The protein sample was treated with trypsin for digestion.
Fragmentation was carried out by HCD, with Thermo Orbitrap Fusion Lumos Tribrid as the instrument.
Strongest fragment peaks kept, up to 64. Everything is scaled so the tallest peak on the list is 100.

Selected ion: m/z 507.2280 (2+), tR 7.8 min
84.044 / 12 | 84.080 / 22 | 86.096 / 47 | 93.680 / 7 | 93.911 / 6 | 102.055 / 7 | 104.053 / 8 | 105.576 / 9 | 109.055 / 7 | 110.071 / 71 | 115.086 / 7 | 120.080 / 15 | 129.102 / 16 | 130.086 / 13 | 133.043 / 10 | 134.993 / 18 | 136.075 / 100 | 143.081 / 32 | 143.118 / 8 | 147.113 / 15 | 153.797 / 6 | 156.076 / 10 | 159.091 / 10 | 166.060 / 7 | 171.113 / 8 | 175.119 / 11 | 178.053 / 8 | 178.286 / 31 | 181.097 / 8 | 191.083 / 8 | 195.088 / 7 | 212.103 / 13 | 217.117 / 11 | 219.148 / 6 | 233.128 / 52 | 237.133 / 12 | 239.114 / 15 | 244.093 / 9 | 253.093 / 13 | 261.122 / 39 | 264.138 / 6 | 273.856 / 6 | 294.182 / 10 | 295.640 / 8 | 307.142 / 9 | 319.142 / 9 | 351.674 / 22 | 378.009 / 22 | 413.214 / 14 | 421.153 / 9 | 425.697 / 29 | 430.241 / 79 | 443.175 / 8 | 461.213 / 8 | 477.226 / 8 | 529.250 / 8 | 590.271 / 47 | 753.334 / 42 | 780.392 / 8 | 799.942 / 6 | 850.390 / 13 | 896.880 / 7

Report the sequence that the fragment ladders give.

The uncharged mass of the precursor at m/z 507.2280 (2+) is 1012.441 Da.

From a start of water plus a proton (19.018), the y ions read from the C-terminal end:
y1 175.119: +156.101 = R
y 430.241: +255.122 = unidentified residues
y 590.271: +160.030 = C(+57.02)
y 753.334: +163.063 = Y
y 850.390: +97.056 = P
The last y ion falls 163.06 short of MH+, which corresponds to Y

The steps fix YPYC(cam)[gap 255.122]R, where a mass stands for residues that they leave open.

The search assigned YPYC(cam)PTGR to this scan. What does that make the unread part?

255.122 Da is PTG, whose residues add up to 255.122.
Its calculated mass is 1012.444 Da, and the precursor gives 1012.441.

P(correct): 0.99
Explained peaks:
- imm(C(cam)), 133.043
- imm(Y), 136.075
- y1, 175.119
- a2, 233.128
- b2, 261.122
- y5++, 295.640
- y4-NH3, 413.214
- PYC(cam) internal, 421.153
- y7++, 425.697
- y4, 430.241
- y5, 590.271
- y6, 753.334
- y7, 850.390